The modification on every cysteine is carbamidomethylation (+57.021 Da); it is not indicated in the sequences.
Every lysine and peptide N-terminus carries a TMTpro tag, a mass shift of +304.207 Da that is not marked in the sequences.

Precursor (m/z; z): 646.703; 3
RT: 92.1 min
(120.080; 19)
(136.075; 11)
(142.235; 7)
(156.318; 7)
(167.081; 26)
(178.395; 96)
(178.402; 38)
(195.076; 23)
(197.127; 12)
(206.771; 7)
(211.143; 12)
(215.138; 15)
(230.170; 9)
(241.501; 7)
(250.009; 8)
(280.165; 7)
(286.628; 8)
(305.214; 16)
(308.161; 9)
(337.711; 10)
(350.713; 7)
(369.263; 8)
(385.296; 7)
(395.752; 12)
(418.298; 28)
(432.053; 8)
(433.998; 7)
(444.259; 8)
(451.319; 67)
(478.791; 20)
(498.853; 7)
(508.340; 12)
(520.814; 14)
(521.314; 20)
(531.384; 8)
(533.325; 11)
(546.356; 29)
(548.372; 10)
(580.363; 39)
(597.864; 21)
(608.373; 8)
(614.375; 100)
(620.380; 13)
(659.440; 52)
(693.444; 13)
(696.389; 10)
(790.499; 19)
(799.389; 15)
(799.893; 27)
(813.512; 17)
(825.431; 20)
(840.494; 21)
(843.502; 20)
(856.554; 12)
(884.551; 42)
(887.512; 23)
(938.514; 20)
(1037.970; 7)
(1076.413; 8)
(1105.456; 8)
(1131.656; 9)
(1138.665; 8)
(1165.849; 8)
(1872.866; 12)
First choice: LQLPGAPS(+79.97)PLEK, 0.99
Molecular formula: C73[13C]14H147N16[15N]4O26P | Theoretical neutral mass: 1937.0884 Da | Share of listed intensity explained: 31% | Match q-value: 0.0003 | Protein's organism: Homo sapiens | Neutral mass: 1937.087 Da
Identified fragments:
y1 451.319
b3 659.440
b6 884.551
y2 580.363
b2 546.356
b1 418.298
y6-H3PO4^2+ 478.791
y4 790.499
b5 813.512
tag ion 305.214
y3 693.444
a6 856.554
y4^2+ 395.752

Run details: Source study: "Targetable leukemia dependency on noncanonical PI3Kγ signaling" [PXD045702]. The sample material stems from Homo sapiens. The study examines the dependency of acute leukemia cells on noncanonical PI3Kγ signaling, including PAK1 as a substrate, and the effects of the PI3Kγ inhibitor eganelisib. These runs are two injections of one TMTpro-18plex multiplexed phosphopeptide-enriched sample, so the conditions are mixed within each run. Conditions of this sample: extract: phosphopeptide enrichment (Fe-NTA). Protease used: trypsin. Mass spectrometer Orbitrap Fusion Lumos, fragmentation HCD.